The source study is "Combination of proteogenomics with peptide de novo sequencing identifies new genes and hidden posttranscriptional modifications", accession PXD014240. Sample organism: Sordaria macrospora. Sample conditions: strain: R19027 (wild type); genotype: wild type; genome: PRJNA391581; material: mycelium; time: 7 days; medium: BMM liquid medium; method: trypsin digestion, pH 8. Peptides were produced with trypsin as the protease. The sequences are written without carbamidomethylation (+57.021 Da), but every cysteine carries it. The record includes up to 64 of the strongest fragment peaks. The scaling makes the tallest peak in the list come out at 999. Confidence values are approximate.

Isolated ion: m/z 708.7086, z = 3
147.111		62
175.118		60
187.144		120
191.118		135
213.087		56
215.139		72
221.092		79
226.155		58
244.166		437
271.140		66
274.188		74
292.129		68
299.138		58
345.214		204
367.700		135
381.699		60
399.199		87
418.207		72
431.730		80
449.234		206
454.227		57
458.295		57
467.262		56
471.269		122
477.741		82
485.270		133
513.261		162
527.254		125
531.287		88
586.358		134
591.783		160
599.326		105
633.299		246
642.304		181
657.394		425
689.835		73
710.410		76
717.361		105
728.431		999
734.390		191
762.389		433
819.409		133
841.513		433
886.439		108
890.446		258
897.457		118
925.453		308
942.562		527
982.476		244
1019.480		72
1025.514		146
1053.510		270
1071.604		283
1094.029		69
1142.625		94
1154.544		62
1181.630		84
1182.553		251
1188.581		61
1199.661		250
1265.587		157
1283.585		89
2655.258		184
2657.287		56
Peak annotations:
147.111 → y1
244.166 → y2
345.214 → y3
458.295 → y4
586.358 → y5
657.394 → y6
728.431 → y7
841.513 → y8
942.562 → y9
1071.604 → y10
1199.661 → y12
471.269 → b4
599.326 → b6
762.389 → b7
381.699 → b7²⁺
925.453 → b8
982.476 → b9
1053.510 → b10
527.254 → b10²⁺
1182.553 → b11
591.783 → b11²⁺
1283.585 → b12
642.304 → b12²⁺
890.446 → b17²⁺
226.155 → y2-H2O
454.227 → b8-H2O²⁺
1265.587 → b12-H2O
633.299 → b12-H2O²⁺
689.835 → b13-H2O²⁺
734.390 → a7
897.457 → a8
1025.514 → a10
187.144 → int(TI-CO)
215.139 → int(TI)
221.092 → int(GY)
271.140 → int(AAQ)
292.129 → int(AGY)
Plausible peptides:
  RKADAGYYGAETIAAQLTPK - secure
Mods: none; Chemical formula: C94H150N26O30; Calculated monoisotopic mass: 2123.1011 Da; Matched intensity: 75%; Protein match: Aminomethyltransferase (SMACR_04291, A0A8S9A1M3); Residues: 351-370; Measured neutral mass: 2123.104 Da